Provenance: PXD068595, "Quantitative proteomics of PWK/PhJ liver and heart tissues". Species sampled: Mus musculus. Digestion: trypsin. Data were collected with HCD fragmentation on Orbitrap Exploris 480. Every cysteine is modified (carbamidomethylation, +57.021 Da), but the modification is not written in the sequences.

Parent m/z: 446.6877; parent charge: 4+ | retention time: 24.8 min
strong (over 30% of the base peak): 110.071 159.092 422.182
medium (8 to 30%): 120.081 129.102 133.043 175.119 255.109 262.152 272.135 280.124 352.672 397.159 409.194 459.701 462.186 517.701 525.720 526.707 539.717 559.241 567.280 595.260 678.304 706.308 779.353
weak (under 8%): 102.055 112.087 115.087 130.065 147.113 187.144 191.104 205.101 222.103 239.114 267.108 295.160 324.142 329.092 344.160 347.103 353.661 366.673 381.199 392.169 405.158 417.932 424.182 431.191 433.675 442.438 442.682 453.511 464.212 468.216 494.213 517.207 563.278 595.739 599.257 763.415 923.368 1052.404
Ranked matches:
1. DRHWHEGCFHCSR [0.99]
Modified residues: only the fixed ones | Molecular formula: C74H102N28O21S2 | Source protein: Four and a half LIM domains protein 2 (Fhl2, O70433) | Protein positions: 58-70 | Taxon: Mus musculus | Measured neutral mass: 1782.722 Da | Order not shown by the fragments: none
Explained peaks: 110.071: Imm-H | 422.182: y3 | 159.092: Imm-W | 120.081: Imm-F | 559.241: y4 | 409.194: b3 | 517.701: y8-18^2 | 272.135: b2 | 397.159: y9^3 | 280.124: y4^2 | 462.186: y7^2 | 175.119: y1 | 262.152: y2 | 706.308: y5 | 459.701: b7^2 | 133.043: Imm-C(cam) | 255.109: b2-17 | 539.717: b8^2 | 526.707: y8^2 | 923.368: y7 | 431.191: b6^2 | 329.092: int(EGC-18) | 267.108: int(HE) | 442.438: parent-17^4 | 366.673: b5^2 | 405.158: y3-17 | 1052.404: y8 | 392.169: b3-17 | 353.661: y5^2 | 102.055: Imm-E | 347.103: int(EGC) | 433.675: y6^2 | 112.087: Imm-R-17 | 417.932: y12^4 | 239.114: int(HE-28) | 205.101: b3^2 | 381.199: a3